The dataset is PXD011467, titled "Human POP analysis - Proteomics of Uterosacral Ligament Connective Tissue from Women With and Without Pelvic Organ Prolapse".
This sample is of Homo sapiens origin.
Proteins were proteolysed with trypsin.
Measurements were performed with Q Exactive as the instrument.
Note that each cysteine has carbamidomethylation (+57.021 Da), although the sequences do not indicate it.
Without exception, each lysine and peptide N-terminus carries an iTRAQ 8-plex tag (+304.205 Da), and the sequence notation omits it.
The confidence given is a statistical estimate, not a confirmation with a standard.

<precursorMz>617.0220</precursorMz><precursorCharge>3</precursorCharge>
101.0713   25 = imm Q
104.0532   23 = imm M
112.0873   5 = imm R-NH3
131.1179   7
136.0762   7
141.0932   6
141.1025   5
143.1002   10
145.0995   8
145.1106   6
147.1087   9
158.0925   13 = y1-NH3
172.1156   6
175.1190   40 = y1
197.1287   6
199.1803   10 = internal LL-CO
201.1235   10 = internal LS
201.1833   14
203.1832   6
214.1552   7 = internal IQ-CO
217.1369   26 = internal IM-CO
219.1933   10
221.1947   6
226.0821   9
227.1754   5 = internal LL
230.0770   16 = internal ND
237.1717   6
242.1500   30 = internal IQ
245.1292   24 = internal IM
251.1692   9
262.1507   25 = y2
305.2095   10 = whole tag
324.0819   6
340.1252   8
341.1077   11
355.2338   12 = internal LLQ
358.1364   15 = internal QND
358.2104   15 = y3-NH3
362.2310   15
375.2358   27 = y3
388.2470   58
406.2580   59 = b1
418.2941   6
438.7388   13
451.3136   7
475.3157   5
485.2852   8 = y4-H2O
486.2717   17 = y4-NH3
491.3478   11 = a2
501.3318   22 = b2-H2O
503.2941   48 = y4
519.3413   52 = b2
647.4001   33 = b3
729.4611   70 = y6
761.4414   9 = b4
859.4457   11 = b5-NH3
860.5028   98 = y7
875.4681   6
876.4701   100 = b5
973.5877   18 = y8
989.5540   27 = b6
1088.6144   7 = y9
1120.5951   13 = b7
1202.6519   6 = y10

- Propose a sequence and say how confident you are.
  1. TIQNDIMLLQLSR: 99%

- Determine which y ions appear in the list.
  y1, y2, y3, y4, y6, y7, y8, y9 and y10.

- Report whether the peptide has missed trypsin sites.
  No missed cleavages.

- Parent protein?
  Cathepsin G (CTSG, P08311), residues 104 to 116.

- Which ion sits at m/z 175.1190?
  The peak at m/z 175.1190 comes from y1, that is, the last residue (R), charge 1+.